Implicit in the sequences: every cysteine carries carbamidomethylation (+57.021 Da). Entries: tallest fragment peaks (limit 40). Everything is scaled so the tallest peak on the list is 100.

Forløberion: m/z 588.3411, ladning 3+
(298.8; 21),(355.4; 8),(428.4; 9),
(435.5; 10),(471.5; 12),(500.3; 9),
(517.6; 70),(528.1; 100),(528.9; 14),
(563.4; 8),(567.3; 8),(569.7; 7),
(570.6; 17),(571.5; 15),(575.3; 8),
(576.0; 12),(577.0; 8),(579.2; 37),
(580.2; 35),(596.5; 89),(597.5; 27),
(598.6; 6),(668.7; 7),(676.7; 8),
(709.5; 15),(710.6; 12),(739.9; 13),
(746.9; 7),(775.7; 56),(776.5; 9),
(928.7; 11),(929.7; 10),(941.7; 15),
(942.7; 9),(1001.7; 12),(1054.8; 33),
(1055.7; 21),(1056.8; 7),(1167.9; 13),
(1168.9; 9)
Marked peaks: 596.5 y6 | 709.5 y7 | 355.4 y7++ | 941.7 b9 | 471.5 b9++ | 1054.8 b10 | 528.1 b10++ | 1167.9 b11 | 746.9 b15++ | 298.8 y6++ or b6-H2O++ | 428.4 y4 or b4 | 597.5 y6 M+1 | 942.7 b9 M+1 | 1055.7 b10 M+1 | 1168.9 b11 M+1
Peptide matches:
  DALKDADLVIIPAGVPR | 99%
Mods: none; Formula: C79H135N21O24; Calculated monoisotopic mass: 1761.9989 Da; Intensity explained: 49%; Bonds covered: 4 of 16; Neutral mass: 1762.001 Da; Residues whose order the peaks leave open: D1-V9, P12-V15, P16-R17

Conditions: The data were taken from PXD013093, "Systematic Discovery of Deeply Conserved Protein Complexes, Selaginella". Species: Selaginella moellendorffii. Sample details: run type: fraction series; material: green tissue; extract: native protein extract, size exclusion chromatography; fraction: SEC fraction 30. The peptides result from digestion with trypsin. Spectra from Orbitrap Fusion Lumos. Fragment m/z values are accurate only to about 0.5.